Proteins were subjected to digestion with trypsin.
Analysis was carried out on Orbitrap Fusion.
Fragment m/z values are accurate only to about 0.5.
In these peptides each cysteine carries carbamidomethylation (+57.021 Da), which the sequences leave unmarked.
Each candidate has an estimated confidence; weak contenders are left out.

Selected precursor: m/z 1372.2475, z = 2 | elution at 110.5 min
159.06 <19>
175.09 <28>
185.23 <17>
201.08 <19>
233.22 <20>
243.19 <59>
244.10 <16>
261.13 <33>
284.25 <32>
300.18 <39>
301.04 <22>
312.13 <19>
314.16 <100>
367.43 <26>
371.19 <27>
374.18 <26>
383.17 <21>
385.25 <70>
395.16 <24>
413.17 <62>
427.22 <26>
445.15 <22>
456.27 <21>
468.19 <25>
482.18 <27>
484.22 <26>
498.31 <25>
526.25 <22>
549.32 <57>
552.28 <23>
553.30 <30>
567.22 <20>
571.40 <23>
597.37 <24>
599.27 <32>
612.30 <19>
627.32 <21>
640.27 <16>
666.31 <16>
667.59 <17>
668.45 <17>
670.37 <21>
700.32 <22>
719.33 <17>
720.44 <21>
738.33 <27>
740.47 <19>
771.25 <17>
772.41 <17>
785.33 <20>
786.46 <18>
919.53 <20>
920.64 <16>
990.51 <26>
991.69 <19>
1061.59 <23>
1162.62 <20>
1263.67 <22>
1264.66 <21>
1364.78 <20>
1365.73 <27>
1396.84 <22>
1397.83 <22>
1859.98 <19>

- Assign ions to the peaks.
  175.09 is y1 | 243.19 is b2 | 314.16 is b3 | 385.25 is a4 | 395.16 is b4-H2O | 413.17 is b4 | 498.31 is a5 | 526.25 is b5 | 549.32 is y5 | 597.37 is b6 | 719.33 is y7 | 919.53 is y9 | 990.51 is y10 | 991.69 is y10 13C | 1061.59 is y11 | 1162.62 is y12 | 1263.67 is y13 | 1264.66 is y13 13C | 1364.78 is y14 | 1859.98 is y19

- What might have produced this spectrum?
  LEAVLADATPSVVLTTTAAAEAVGAFVR 99%